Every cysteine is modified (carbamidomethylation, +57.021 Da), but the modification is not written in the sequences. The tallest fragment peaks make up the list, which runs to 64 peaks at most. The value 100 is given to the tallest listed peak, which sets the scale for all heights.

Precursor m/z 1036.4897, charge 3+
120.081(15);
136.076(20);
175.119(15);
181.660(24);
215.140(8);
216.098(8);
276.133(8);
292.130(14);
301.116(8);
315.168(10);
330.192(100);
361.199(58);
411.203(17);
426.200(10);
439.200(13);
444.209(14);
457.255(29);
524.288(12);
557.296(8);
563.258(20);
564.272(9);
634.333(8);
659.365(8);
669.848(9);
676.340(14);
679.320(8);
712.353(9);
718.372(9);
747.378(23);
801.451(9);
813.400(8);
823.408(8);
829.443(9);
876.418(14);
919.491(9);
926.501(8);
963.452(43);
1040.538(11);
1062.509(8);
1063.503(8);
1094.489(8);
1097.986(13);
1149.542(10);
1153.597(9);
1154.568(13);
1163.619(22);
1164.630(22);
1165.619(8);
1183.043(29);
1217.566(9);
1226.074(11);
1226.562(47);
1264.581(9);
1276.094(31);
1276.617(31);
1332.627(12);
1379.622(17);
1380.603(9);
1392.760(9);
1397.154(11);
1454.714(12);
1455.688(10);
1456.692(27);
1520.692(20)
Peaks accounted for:
175.119 → y1+
1097.986 → y19++
1183.043 → y21++
1226.562 → y22++
1276.094 → y23++
1332.627 → y24++
1397.154 → y25++
216.098 → b2+
315.168 → b3+
444.209 → b4+
557.296 → b5+
712.353 → y7-NH3+
1217.566 → y22-H2O++
426.200 → b4-H2O+
Suggested sequence: NTVEIVSGICECTAEAMQ(+0.98)DLRDTLGPAR, probability 70%

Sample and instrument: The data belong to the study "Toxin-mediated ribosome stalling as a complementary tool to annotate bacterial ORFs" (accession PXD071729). The sample material stems from Mycobacterium tuberculosis H37Rv. The study uses induction of the ribosome-stalling toxin VapC4 in Mycobacterium tuberculosis to find newly synthesized proteins and help annotate open reading frames. A vapC4 expression plasmid was induced (or not) with anhydrotetracycline in a parental strain and a vapBC4 deletion strain, and nascent proteins were labelled and enriched. Enzyme used for proteolysis: trypsin. Spectrometer: Orbitrap Eclipse.